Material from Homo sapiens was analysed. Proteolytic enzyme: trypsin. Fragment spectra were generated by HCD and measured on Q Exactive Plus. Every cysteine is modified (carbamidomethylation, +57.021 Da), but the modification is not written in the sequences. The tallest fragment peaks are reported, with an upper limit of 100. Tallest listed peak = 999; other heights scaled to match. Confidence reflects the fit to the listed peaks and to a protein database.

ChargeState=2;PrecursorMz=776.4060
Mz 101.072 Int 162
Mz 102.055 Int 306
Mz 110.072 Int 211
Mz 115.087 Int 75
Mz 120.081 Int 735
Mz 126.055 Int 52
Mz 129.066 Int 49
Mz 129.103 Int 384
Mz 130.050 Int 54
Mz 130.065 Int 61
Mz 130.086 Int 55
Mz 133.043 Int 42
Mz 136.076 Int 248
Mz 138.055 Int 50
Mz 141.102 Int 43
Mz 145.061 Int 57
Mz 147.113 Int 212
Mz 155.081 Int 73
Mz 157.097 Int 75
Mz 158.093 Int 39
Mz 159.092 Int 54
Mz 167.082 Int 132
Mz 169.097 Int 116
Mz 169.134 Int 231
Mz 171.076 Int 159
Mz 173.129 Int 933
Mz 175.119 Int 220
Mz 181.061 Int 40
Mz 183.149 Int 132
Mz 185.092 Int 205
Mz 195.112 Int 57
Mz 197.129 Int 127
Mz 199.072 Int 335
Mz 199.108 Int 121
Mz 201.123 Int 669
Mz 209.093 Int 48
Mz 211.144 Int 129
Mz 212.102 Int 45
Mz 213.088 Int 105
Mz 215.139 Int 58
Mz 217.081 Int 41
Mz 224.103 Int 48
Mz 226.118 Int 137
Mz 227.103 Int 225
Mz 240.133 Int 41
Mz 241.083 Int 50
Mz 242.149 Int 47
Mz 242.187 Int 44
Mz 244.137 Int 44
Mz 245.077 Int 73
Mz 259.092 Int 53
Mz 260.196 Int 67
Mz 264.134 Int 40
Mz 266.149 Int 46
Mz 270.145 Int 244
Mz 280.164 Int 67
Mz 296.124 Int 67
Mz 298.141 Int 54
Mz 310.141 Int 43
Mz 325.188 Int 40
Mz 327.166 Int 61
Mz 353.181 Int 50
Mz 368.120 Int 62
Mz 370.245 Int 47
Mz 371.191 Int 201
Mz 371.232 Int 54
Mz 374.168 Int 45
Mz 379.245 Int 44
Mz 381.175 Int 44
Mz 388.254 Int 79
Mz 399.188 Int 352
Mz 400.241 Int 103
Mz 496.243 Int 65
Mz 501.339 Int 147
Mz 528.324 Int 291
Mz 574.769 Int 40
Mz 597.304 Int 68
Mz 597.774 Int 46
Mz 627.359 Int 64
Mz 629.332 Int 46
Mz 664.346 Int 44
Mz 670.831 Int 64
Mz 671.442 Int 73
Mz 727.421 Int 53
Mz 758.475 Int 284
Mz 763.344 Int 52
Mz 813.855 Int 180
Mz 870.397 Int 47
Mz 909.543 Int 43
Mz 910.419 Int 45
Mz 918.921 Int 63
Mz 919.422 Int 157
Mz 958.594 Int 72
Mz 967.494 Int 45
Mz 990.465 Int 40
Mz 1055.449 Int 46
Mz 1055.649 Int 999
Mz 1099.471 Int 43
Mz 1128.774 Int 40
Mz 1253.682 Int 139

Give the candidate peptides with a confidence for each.
#1 TVS[Phospho]EPSLSGLLQIK, 99%

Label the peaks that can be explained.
{"1055.649": "y10", "173.129": "a2", "201.123": "b2", "129.103": "y1-18", "399.188": "b4-98", "102.055": "imm(E)", "528.324": "y10(2+)", "758.475": "y7", "270.145": "b3-98", "147.113": "y1", "101.072": "imm(Q)", "501.339": "y4", "388.254": "y3", "671.442": "y6", "958.594": "y9", "260.196": "y2", "496.243": "b5-98", "627.359": "y12-98(2+)", "368.120": "b3", "130.086": "y1-17", "371.232": "y3-17", "727.421": "prec-98(2+)", "370.245": "y3-18", "242.187": "y2-18"}